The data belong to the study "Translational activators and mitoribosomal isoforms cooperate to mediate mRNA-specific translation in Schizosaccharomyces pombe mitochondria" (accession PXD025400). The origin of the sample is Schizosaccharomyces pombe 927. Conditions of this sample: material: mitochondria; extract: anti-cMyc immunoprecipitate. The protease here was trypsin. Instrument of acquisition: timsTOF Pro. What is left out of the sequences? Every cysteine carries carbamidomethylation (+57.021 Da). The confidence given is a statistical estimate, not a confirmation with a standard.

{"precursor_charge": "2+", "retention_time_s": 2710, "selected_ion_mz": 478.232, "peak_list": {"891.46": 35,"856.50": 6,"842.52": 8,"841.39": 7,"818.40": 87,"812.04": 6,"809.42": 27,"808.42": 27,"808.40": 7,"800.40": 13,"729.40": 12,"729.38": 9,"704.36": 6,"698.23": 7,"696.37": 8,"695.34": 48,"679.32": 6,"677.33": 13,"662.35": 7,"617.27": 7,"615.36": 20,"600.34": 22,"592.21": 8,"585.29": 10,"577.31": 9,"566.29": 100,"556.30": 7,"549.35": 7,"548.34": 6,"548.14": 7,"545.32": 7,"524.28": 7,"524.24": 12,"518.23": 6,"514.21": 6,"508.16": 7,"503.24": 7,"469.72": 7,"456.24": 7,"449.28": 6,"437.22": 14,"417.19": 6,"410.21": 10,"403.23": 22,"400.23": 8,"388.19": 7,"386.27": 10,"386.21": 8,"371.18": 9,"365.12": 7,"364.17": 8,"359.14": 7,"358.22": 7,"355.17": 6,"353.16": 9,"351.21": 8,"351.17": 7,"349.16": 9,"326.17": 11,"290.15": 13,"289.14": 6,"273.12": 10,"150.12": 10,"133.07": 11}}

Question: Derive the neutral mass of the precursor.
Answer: Evaluating 2 × (m/z − 1.00728) gives 954.449 Da.

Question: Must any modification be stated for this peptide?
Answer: Yes, the following: oxidation on M1.

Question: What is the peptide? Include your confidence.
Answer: M(ox)LEYIDR
Est. probability: 0.99

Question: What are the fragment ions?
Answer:
290.15  y2
403.23  y3
566.29  y4
695.34  y5
808.42  y6
386.21  y3-17
677.33  y5-18
326.17  b3-64
469.72  parent-17^2+
809.42  y6 isotope

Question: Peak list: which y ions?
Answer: y2, y3, y4, y5 and y6.

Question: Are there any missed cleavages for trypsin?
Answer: Zero missed sites.

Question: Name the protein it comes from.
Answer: Eukaryotic translation initiation factor 3 subunit C (nip1, O14164), residues 728 to 734.